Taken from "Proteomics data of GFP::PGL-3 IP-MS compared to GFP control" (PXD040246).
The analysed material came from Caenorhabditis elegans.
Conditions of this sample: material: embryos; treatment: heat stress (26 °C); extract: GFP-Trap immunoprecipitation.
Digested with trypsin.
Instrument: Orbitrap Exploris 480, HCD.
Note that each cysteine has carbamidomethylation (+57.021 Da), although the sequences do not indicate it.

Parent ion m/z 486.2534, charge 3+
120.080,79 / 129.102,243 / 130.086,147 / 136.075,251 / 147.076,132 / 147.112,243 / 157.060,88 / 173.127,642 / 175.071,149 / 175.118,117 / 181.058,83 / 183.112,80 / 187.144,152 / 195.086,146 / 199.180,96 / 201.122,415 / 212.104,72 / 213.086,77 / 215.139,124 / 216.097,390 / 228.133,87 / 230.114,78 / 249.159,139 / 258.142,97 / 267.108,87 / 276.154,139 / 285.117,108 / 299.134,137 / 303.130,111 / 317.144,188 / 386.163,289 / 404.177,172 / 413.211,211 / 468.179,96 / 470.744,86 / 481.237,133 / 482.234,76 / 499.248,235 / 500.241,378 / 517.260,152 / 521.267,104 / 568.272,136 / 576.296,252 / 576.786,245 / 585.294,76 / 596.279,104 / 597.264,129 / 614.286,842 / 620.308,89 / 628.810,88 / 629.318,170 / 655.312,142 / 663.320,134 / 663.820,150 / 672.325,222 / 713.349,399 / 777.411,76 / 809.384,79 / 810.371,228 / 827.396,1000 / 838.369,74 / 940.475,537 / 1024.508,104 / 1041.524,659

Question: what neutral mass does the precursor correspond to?
With 1.00728 as the proton mass, (m/z − 1.00728) × 3 = 1455.738 Da.

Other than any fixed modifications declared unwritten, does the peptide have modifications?
No modifications to list.

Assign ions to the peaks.
y1-18 (129.102); y1-17 (130.086); internal SS-28 (147.076); y1 (147.112); internal SS-18 (157.060); a2 (173.127); internal SS (175.071); b2-18 (183.112); internal TL-28 (187.144); b2 (201.122); internal TL (215.139); internal SQ (216.097); internal LN (228.133); internal QT (230.114); y2-18 (258.142); internal HE (267.108); y2 (276.154); internal SSQ-18 (285.117); y5-17^2 (299.134); internal SSQ (303.130); internal SQT (317.144); internal SSQT (404.177); y3 (413.211); internal NSHE (468.179); y8^2 (470.744); y4-18 (482.234); b5-18 (499.248); y4 (500.241); b5 (517.260); y9^2 (521.267); y10-18^2 (576.296); y10-17^2 (576.786); y10^2 (585.294); y5-18 (596.279); y5-17 (597.264); y5 (614.286); y11^2 (628.810); y12-18^2 (663.320); y12-17^2 (663.820); y12^2 (672.325); y6 (713.349); y7-18 (809.384); y7-17 (810.371); y7 (827.396); y8 (940.475); y9-17 (1024.508); y9 (1041.524)

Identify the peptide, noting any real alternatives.
ISSQTLNVNSHEK, probability 99%

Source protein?
Monensin-resistant homolog 2 (mon-2, Q19338), residues 1122 to 1134.